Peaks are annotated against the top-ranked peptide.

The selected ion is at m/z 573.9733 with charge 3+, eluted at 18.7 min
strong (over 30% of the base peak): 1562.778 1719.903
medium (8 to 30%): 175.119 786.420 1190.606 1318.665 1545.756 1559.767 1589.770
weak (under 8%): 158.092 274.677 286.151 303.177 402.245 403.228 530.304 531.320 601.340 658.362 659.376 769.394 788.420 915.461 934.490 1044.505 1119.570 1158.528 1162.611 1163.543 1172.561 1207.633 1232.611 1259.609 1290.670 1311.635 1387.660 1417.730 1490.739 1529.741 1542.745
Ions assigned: 175.119 y1 | 303.177 y2 | 402.245 y3 | 530.304 y4 | 601.340 y5 | 658.362 y6 | 786.420 y7 | 915.461 y8 | 1044.505 y9 | 1172.561 y10 | 274.677 b2++ | 403.228 b4++ | 934.490 b5 | 1119.570 b7 | 1190.606 b8 | 1318.665 b9 | 1417.730 b10 | 158.092 y1-NH3 | 286.151 y2-NH3 | 769.394 y7-NH3 | 1311.635 y11-NH3 | 531.320 b2-NH3 | 659.376 b3-NH3 | 788.420 b4-NH3 | 1162.611 a8 | 1290.670 a9 | 1719.903 parent
Top hit: (+304.21)-SRQEEQGAQVQR
Est. probability: 99%
Modifications: a TMTpro tag on the N-terminus; Elemental formula: C63[13C]7H119N23[15N]2O25; Monoisotopic mass: 1718.8984 Da; Precursor error: -0.2 ppm; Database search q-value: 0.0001; Protein match: Calcium-binding and coiled-coil domain-containing protein 1 (Calcoco1, Q8CGU1)

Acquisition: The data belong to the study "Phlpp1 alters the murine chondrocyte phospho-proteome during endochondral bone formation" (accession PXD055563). Source organism: Mus musculus. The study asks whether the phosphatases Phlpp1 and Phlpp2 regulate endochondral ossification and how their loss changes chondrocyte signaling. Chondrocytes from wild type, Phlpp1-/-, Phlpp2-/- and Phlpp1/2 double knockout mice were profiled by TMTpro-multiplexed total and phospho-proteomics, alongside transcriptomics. Conditions of this sample: material: chondrocytes; extract: total protein (unenriched); fraction: 10. For digestion, trypsin was used. Measured on Orbitrap Fusion Lumos.